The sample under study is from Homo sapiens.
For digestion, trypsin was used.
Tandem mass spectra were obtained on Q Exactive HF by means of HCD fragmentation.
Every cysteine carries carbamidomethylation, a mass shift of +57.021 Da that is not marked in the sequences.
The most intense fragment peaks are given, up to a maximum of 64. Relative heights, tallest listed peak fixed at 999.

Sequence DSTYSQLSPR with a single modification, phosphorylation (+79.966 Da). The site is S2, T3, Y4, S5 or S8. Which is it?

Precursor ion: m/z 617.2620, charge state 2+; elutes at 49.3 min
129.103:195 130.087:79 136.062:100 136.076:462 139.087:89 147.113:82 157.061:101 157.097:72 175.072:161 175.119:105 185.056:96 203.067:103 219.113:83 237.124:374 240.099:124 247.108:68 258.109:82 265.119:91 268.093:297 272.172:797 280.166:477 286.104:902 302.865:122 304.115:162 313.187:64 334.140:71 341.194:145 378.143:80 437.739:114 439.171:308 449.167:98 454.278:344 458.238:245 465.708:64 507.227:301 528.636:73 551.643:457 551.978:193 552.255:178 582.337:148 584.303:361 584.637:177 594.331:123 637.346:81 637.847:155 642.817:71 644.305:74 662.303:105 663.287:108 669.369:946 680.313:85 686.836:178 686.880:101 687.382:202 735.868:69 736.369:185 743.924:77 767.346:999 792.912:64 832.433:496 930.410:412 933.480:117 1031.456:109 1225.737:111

The observation of y3 at 439.171, y4 at 552.255 and y5 at 680.313 is consistent with S8 and inconsistent with S5. Putting the modification on S8 matches y3 at 439.171, y4 at 552.255 and y6 at 767.346; putting it on Y4 does not. S8 accounts for y3 at 439.171, y6 at 767.346 and y7 at 930.410, which T3 cannot do. Modified at S8: DSTYSQLS(+79.97)PR.

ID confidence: 99%
Ions assigned:
136.076,immonium Y
175.072,a2
175.119,y1
185.056,b2-H2O
203.067,b2
237.124,internal TY-CO
247.108,internal TY-H2O
265.119,internal TY
272.172,y2
286.104,b3-H2O
304.115,b3
341.194,y3-H3PO4
378.143,internal LS(+79.97)P
439.171,y3
449.167,b4-H2O
454.278,y4-H3PO4
465.708,y7^2
507.227,y8-H2O^2
552.255,y4
582.337,y5-H3PO4
662.303,y5-H2O
663.287,y5-NH3
669.369,y6-H3PO4
680.313,y5
767.346,y6
832.433,y7-H3PO4
930.410,y7
933.480,y8-H3PO4
1031.456,y8